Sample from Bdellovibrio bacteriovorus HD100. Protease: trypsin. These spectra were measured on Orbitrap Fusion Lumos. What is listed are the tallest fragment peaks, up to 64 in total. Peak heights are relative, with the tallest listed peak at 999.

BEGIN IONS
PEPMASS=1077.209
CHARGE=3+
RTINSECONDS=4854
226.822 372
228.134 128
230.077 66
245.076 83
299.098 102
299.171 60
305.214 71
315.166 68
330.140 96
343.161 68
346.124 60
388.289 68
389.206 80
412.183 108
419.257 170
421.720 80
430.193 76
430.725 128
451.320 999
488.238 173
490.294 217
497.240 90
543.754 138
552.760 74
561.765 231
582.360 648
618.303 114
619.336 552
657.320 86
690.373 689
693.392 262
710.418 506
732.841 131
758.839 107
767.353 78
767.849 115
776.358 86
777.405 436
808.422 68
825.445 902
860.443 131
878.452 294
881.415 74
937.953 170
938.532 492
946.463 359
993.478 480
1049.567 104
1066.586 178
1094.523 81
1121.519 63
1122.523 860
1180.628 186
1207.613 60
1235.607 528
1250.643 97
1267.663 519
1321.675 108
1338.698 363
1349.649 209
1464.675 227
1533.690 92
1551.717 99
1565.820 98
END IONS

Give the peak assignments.
y1 (451.32) | y4 (825.45) | b8 (1122.52) | b4 (690.37) | y2 (582.36) | b3 (619.34) | b9 (1235.61) | y8 (1267.66) | y3 (710.42) | y5 (938.53) | b7 (993.48) | b5 (777.41) | y9 (1338.70) | b6 (878.45) | y3-17 (693.39) | b11 (1464.68) | b2 (490.29) | b10 (1349.65) | y7 (1180.63) | y6 (1066.59) | b1 (419.26) | b6-18 (860.44) | int. LN (228.13) | y9-17 (1321.68) | y6-17 (1049.57) | b12 (1551.72) | y11 (1565.82) | y8-17 (1250.64) | int. SNQ (330.14) | b12-18 (1533.69) | int. DE (245.08) | a8 (1094.52) | int. LNDS (430.19) | intact tag (305.21) | int. SLN (315.17) | y4-17 (808.42) | int. LND (343.16) | int. ND (230.08) | int. TDE (346.12) | int. NLA (299.17) | a9 (1207.61)

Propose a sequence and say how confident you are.
[TMTpro]-NAEASTDELNDSLNLASNQLDQMK[TMTpro] - 99%

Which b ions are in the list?
b1, b2, b3, b4, b5, b6, b7, b8, b9, b10, b11 and b12.